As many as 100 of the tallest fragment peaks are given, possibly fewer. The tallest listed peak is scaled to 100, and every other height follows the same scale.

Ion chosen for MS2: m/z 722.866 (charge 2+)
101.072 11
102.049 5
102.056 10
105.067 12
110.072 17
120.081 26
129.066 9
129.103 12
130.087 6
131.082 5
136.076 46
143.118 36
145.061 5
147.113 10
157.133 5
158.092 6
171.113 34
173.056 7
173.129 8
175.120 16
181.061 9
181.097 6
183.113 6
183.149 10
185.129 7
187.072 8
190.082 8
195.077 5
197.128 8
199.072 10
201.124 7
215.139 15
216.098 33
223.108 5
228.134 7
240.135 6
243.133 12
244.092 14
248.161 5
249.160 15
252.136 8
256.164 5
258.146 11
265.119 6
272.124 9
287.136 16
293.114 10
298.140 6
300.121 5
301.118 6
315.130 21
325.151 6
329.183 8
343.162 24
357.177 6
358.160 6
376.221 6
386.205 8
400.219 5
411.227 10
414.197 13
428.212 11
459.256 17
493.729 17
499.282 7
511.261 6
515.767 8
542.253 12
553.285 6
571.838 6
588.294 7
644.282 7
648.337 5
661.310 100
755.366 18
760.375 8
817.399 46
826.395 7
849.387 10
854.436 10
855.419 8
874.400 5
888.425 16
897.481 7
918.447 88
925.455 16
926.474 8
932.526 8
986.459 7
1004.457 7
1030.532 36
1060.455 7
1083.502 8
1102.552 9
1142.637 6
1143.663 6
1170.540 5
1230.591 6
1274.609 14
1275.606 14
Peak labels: 175.120 y1, 661.310 y6, 760.375 y7, 817.399 y8, 918.447 y9, 1102.552 y11, 1274.609 y13, 171.113 b2, 228.134 b3, 343.162 b4, 414.197 b5, 158.092 y1-NH3, 644.282 y6-NH3, 325.151 b4-H2O, 143.118 a2, 386.205 a5, 240.135 int TGV-H2O, 244.092 int GDA, 258.146 int TGV, 272.124 int VGD, 357.177 int GDAI, 1275.606 y13 isotope
Assignment: AVGDAITGVPMSNGR, very high
Modified residues: none | Calculated mass: 1443.7140 Da | Intensity explained: 38% | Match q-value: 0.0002 | Precursor neutral mass: 1443.717 Da

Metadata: Proteins were proteolysed with trypsin. Fragmentation mode: HCD.